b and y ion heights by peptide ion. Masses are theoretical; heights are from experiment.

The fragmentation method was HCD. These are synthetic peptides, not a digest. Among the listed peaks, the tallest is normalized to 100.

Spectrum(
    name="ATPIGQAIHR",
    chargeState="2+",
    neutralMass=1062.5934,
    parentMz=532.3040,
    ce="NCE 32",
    mzs=[173.0921, 175.1190, 270.1448, 312.1779, 341.1932, 383.2289, 397.7352, 425.2619, 446.2616, 496.2990, 496.7854, 624.3576, 681.3791, 794.4631, 889.4890, 891.5159],
    intensities=[9, 21, 1, 6, 3, 1, 6, 4, 100, 10, 5, 7, 89, 22, 1, 36],
    label=["b2", "y1", "b3", "y2", "y6++", "b4", "y7++", "y3", "y8++", "y4", "y9++", "y5", "y6", "y7", "b9", "y8"]
)

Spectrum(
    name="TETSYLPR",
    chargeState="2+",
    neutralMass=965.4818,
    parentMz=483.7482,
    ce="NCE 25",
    mzs=[175.1190, 231.0975, 272.1717, 332.1452, 368.7030, 385.2558, 548.3191, 635.3511, 736.3988],
    intensities=[16, 66, 18, 9, 11, 9, 18, 29, 100],
    label=["y1", "b2", "y2", "b3", "y6++", "y3", "y4", "y5", "y6"]
)

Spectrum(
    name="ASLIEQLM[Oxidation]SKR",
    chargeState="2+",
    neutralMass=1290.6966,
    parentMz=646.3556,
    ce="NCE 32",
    mzs=[159.0764, 175.1190, 272.1605, 303.2139, 385.2445, 389.7156, 390.2459, 454.2369, 510.7790, 514.2871, 537.2814, 567.3210, 610.8370, 642.3457, 650.3654, 755.4298, 778.4240, 907.4666, 1020.5507, 1133.6348],
    intensities=[10, 21, 38, 5, 15, 3, 16, 14, 31, 5, 21, 24, 18, 4, 24, 3, 40, 100, 34, 5],
    label=["b2", "y1", "b3", "y2", "b4", "y6++", "y3", "y7++", "y8++", "b5", "y4", "y9++", "y10++", "b6", "y5", "b7", "y6", "y7", "y8", "y9"]
)

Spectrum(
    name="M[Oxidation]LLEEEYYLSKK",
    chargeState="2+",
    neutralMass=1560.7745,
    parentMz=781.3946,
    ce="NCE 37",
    mzs=[147.1128, 261.1267, 275.2078, 362.2398, 374.2108, 475.3239, 638.3872, 801.4505, 930.4931, 1059.5356, 1188.5782, 1301.6624],
    intensities=[21, 100, 38, 69, 80, 50, 34, 27, 22, 24, 39, 36],
    label=["y1", "b2", "y2", "y3", "b3", "y4", "y5", "y6", "y7", "y8", "y9", "y10"]
)